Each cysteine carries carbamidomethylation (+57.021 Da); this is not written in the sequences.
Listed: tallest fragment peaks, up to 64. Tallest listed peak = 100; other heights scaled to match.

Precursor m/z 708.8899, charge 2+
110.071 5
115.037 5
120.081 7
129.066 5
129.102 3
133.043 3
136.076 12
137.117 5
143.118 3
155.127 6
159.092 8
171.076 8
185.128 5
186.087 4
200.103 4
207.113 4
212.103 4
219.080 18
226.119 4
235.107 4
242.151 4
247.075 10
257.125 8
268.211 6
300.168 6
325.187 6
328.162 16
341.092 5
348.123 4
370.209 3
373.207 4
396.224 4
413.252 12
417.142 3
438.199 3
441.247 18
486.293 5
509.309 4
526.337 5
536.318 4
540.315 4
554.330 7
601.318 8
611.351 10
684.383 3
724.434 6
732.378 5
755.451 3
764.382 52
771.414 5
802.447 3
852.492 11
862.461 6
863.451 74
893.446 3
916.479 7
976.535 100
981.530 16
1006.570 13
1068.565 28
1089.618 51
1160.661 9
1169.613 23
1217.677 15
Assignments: 129.066 b2 | 136.076 imm Y | 185.128 y1 | 200.103 b3 | 242.151 internal GAL | 257.125 b4 | 300.168 a5 | 328.162 b5 | 373.207 y3 | 413.252 a6 | 441.247 b6 | 486.293 y4 | 526.337 a7 | 536.318 b7-H2O | 554.330 b7 | 601.318 y5 | 764.382 y6 | 863.451 y7 | 976.535 y8 | 1089.618 y9 | 1160.661 y10 | 1217.677 y11
Top candidate: GAAGALLVYDITSR(+10.01)
ID confidence: 99%
Intensity explained: 60%
Bonds covered: 11 of 13
Observed mass: 1415.765 Da

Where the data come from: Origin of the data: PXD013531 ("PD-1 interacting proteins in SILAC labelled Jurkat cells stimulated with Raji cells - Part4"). The specimen is from Homo sapiens. Sample details: strain: Jurkat T cells with heavy-labelled Raji B cells; material: PD-1-OST affinity-purified complexes from cell lysate; extract: Strep-Tactin affinity purification. The peptides come from proteins digested with trypsin. Data were collected on Orbitrap Fusion Lumos. Multiply charged fragments may be listed at their singly charged m/z, since the data were charge-deconvoluted.